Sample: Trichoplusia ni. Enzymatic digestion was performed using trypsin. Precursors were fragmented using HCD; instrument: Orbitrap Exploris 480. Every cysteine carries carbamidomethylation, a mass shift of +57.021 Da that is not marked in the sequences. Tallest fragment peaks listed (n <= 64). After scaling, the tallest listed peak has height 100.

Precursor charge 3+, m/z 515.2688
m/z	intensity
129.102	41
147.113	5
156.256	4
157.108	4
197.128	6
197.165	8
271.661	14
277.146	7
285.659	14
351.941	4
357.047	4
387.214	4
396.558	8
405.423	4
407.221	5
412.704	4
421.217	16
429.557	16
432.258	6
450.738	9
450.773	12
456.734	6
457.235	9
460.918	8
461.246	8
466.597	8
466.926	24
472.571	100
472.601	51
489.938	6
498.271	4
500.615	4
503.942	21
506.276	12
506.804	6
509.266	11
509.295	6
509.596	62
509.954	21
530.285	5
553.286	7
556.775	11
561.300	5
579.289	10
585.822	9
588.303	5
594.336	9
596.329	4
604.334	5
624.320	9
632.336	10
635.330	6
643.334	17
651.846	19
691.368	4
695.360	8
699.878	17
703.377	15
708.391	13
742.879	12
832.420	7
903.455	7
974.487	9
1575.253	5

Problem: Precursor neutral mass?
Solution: A neutral mass of 1542.785 Da follows from (m/z − 1.00728) × 3.

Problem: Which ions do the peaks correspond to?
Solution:
509.596: precursor-NH3+++
129.102: y1-H2O+
421.217: b7++
703.377: y6+
285.659: b4++
509.266: precursor-H2O+++
556.775: b10++
632.336: y5+
624.320: b5-NH3+
974.487: y9+
695.360: b6-NH3+
277.146: b4-NH3++
832.420: y7+
903.455: y8+
553.286: b4-NH3+
456.734: b8++
432.258: y3+
147.113: y1+
561.300: y4+
412.704: b7-NH3++
157.108: b2++

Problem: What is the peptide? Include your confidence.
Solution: RRQEAAEAAEREK 99%